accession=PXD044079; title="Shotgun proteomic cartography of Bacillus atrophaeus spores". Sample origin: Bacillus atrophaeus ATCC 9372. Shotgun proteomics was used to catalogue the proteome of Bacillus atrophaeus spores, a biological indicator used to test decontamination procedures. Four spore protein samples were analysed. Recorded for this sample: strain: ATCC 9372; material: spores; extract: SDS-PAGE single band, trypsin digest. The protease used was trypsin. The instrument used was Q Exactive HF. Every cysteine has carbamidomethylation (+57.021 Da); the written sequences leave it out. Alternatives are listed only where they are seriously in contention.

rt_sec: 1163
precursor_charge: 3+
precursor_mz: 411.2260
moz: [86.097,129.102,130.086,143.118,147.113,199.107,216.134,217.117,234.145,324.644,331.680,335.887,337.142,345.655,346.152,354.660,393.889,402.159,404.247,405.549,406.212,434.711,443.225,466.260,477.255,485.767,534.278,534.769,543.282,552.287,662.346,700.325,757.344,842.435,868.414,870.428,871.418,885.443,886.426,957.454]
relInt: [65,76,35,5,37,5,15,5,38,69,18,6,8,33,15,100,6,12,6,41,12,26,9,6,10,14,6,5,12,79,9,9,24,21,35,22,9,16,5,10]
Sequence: KGDRLEEGISK
Conf.: near certain, 99%
Other possibilities: none
Monoisotopic mass: 1230.6568 Da; Intensity explained: 55%; Cleavages seen: 6 of 10; Protein match: Glutamate-1-semialdehyde 2,1-aminomutase (hemL, A0ABM5LZJ0); Protein's organism: Bacillus atrophaeus; Precursor neutral mass: 1230.656 Da; Order not fixed by the main ion series: G2-D3, R4-E7
Peak assignments: immonium L/I = 86.097 | y1-H2O = 129.102 | y1-NH3 = 130.086 | y1 = 147.113 | y2-H2O = 216.134 | y2-NH3 = 217.117 | y2 = 234.145 | y4 = 404.247 | prec-NH3^3+ = 405.549 | b8-NH3^2+ = 434.711 | b8^2+ = 443.225 | y8^2+ = 466.260 | b10-H2O^2+ = 534.278 | b10-NH3^2+ = 534.769 | b10^2+ = 543.282 | y10^2+ = 552.287 | b8-NH3 = 868.414 | b8 = 885.443